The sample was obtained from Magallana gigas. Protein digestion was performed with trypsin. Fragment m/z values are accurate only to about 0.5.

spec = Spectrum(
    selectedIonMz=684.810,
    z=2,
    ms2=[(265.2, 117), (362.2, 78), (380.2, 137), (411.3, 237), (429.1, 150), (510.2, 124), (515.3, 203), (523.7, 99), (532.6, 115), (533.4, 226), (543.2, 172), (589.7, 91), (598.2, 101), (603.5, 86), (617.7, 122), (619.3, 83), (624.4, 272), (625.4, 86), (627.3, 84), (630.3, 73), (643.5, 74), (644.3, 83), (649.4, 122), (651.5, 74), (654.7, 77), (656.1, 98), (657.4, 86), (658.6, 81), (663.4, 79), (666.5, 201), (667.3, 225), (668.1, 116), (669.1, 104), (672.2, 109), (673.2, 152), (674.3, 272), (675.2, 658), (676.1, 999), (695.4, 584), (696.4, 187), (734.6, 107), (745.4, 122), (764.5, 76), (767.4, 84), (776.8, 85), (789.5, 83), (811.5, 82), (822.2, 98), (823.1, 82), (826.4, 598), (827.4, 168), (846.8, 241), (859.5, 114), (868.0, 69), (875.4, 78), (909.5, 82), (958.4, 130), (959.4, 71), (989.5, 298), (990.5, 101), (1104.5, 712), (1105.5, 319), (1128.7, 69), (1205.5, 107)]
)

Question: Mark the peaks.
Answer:
411.3 y3
510.2 y4
624.4 y5
695.4 y6
826.4 y7
989.5 y8
1104.5 y9
1205.5 y10
603.5 y10^2
265.2 b2
380.2 b3
543.2 b4
674.3 b5
745.4 b6
859.5 b7
958.4 b8
362.2 b3-H2O
515.3 a4
676.1 precursor-H2O^2
625.4 y5 iso1
696.4 y6 iso1
827.4 y7 iso1
959.4 b8 iso1
990.5 y8 iso1
1105.5 y9 iso1

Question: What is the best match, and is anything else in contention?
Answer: YTDYMANVYTK (confidence 0.99)

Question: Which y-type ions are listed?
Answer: y3, y4, y5, y6, y7, y8, y9 and y10.

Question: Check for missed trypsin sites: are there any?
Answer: It has none.